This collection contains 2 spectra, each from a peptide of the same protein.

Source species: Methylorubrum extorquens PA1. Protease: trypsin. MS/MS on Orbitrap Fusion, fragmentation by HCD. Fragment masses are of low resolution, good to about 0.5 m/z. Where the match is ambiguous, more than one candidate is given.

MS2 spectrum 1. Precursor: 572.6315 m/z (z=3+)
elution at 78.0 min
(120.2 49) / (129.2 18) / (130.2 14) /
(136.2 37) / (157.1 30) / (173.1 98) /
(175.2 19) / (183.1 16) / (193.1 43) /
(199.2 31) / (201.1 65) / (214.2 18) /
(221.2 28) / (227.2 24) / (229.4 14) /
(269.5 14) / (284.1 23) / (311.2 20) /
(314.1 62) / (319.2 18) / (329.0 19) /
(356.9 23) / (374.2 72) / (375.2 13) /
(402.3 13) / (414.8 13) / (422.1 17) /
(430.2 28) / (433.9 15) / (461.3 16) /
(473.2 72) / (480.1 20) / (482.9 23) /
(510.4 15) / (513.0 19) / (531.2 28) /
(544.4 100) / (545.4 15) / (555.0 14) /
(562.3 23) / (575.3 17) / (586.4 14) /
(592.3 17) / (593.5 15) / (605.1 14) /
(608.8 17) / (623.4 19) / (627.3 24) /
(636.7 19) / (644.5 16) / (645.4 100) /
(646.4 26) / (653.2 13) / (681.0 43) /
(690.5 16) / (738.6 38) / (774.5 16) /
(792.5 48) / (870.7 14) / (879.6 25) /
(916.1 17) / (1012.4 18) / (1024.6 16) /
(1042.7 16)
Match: SLLISC(cam)YSFTAVAQR
Assignment confidence: 99%
Lower-ranked matches: none close
Ions assigned: 544.4 = y5+, 645.4 = y6+, 173.1 = a2+, 374.2 = y3+, 473.2 = y4+, 201.1 = b2+, 314.1 = b3+, 120.2 = F immonium, 792.5 = y7+, 136.2 = Y immonium, 157.1 = y1-H2O+, 646.4 = y6+ 13C, 879.6 = y8+, 627.3 = y6-H2O+, 175.2 = y1+, 1042.7 = y9+, 183.1 = b2-H2O+, 545.4 = y5+ 13C, 375.2 = y3+ 13C

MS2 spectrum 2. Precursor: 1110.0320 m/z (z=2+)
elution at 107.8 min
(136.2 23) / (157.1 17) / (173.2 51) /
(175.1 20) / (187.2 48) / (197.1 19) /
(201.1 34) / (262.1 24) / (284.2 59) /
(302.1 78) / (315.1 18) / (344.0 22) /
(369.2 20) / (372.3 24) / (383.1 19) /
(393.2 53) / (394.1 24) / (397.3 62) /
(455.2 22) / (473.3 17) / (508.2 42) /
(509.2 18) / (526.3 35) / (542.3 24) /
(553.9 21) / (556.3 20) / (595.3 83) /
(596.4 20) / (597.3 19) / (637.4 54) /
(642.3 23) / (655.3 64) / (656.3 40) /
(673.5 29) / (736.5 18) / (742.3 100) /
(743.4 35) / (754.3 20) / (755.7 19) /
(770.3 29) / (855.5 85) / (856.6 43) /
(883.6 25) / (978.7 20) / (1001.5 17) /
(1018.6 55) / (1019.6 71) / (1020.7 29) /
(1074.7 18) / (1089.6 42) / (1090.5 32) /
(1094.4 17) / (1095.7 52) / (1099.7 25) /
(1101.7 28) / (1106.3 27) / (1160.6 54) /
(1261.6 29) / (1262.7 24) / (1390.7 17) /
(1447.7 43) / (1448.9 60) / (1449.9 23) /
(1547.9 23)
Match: TVTIEEVGETAAYLFSDMSR
Assignment confidence: 99%
Lower-ranked matches: none close
Ions assigned: 742.3 = y6+, 855.5 = y7+, 595.3 = y5+, 302.1 = b3+, 655.3 = b6-H2O+, 397.3 = b4-H2O+, 284.2 = b3-H2O+, 1018.6 = y8+, 1160.6 = y10+, 393.2 = y3+, 173.2 = a2+, 856.6 = y7+ 13C, 1447.7 = y13+, 508.2 = y4+, 1089.6 = y9+, 526.3 = b5-H2O+, 743.4 = y6+ 13C, 201.1 = b2+, 1090.5 = y9+ 13C, 1261.6 = y11+, 673.5 = b6+, 1262.7 = y11+ 13C, 262.1 = y2+, 136.2 = Y immonium, 175.1 = y1+, 596.4 = y5+ 13C, 509.2 = y4+ 13C, 157.1 = y1-H2O+, 1390.7 = y12+

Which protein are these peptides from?
Enoyl-[acyl-carrier-protein] reductase [NADH] (Mchl_4661, B7KQ42).

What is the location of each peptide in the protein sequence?
SLLISCYSFTAVAQR (122-136), TVTIEEVGETAAYLFSDMSR (225-244).

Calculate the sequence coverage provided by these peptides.
Coverage 13% (35/275 residues).